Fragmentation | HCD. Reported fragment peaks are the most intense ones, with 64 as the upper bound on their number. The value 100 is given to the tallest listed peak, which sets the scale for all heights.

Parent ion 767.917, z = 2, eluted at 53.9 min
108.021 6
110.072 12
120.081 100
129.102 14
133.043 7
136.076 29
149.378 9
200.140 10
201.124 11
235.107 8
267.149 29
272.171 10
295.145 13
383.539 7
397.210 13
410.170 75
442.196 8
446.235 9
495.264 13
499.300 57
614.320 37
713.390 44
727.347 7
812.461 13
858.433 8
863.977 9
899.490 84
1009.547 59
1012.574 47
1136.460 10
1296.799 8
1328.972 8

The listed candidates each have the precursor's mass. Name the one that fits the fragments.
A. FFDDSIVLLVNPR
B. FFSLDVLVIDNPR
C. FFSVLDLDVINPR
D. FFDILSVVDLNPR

Option: D; peptide: FFDILSVVDLNPR.

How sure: 99%
Peak annotations: [(120.081, "imm. F"), (201.124, "internal LS"), (267.149, "a(2)"), (272.171, "y(2)"), (295.145, "b(2)"), (410.170, "b(3)"), (499.300, "y(4)"), (614.320, "y(5)"), (713.390, "y(6)"), (812.461, "y(7)"), (899.490, "y(8)"), (1012.574, "y(9)")]